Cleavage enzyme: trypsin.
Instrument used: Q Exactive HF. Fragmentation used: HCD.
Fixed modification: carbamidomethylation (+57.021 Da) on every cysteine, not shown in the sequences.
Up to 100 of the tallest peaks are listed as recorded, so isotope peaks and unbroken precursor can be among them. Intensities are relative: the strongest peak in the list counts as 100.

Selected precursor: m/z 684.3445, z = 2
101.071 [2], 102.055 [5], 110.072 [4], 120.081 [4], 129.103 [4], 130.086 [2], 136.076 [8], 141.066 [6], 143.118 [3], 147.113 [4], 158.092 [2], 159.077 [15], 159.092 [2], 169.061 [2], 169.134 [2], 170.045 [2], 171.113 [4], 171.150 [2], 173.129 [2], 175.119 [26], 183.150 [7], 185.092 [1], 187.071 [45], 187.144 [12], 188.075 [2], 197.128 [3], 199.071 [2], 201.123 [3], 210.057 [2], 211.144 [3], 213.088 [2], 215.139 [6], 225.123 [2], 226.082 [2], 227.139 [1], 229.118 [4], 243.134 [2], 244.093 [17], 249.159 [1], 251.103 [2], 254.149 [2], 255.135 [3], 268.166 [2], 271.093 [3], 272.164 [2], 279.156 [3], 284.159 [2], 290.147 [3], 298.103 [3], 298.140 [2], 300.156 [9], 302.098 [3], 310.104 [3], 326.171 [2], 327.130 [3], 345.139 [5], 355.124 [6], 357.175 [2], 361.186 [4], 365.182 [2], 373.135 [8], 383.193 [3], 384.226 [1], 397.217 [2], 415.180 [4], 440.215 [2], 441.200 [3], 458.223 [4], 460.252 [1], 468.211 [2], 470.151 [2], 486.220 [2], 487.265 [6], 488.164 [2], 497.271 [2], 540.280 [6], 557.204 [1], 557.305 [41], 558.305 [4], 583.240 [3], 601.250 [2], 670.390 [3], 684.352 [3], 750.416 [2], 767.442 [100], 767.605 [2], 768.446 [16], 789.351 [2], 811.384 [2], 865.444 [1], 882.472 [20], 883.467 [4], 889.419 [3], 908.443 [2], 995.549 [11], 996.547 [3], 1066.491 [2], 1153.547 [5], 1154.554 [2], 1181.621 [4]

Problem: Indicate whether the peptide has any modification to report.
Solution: None to report.

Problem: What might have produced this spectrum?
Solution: GEGELDPIPVADR
P(correct): 99%

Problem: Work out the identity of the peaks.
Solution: 175.119: y1 | 290.147: y2 | 361.186: y3 | 460.252: y4 | 557.305: y5 | 670.390: y6 | 767.442: y7 | 384.226: y7^2 | 882.472: y8 | 995.549: y9 | 1181.621: y11 | 187.071: b2 | 244.093: b3 | 373.135: b4 | 486.220: b5 | 601.250: b6 | 811.384: b8 | 908.443: b9 | 158.092: y1-17 | 540.280: y5-17 | 750.416: y7-17 | 865.444: y8-17 | 169.061: b2-18 | 226.082: b3-18 | 355.124: b4-18 | 468.211: b5-18 | 583.240: b6-18 | 159.077: a2 | 345.139: a4 | 458.223: a5 | 143.118: int. VA-28 | 169.134: int. PV-28 | 171.113: int. VA | 183.150: int. PI-28 | 185.092: int. DP-28 | 197.128: int. PV | 201.123: int. LD-28 | 211.144: int. PI | 213.088: int. DP | 215.139: int. EL-28 | 225.123: int. EL-18 | 229.118: int. LD | 243.134: int. EL | 268.166: int. PVA | 300.156: int. GEL | 326.171: int. LDP | 383.193: int. PVAD | 415.180: int. GELD | 102.055: immonium E | 188.075: b2 13C | 558.305: y5 13C | 768.446: y7 13C | 883.467: y8 13C | 996.547: y9 13C

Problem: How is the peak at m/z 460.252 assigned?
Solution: For m/z 460.252, the assignment is y4: the last 4 residues (VADR), charge 1+.

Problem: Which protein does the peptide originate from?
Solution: C-type LECtin (clec-63, O45444, Caenorhabditis elegans), residues 184 to 196.

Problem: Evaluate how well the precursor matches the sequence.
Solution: theoretical_mz=684.3437; error=+1.2 ppm.

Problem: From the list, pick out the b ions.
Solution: b2, b3, b4, b5, b6, b8 and b9.